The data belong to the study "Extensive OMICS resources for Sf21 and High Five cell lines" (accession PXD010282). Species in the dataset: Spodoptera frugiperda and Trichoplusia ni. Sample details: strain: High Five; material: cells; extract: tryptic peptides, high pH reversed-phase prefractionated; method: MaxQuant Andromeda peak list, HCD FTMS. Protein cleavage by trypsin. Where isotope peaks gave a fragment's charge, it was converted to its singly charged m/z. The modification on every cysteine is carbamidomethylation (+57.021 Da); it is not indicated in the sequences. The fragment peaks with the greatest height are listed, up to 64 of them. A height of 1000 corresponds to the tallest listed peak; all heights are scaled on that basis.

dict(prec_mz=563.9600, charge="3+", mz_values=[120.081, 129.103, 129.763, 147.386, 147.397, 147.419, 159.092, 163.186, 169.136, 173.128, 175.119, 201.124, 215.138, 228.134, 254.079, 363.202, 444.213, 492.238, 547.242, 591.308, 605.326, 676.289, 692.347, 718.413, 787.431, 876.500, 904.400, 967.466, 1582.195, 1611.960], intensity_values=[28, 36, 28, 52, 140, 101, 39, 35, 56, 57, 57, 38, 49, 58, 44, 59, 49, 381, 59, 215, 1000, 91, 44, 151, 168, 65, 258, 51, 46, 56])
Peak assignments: 175.119 is y1 +R, 363.202 is y3 +TS, 492.238 is y4 +E, 605.326 is y5 +L, 718.413 is y6 +I, 228.134 is b2 +IN, 173.128 is int SL-CO, 201.124 is int SL, 215.138 is int TI, 444.213 is int NSLE
Interpretation: INSLEEANTILETSR
Assignment confidence: 0.90
Mods: none
Formula: C70H120N20O28
Theoretical neutral mass: 1688.8581 Da
Backbone bonds with an ion: 6 of 14
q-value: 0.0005
Taxon: Trichoplusia ni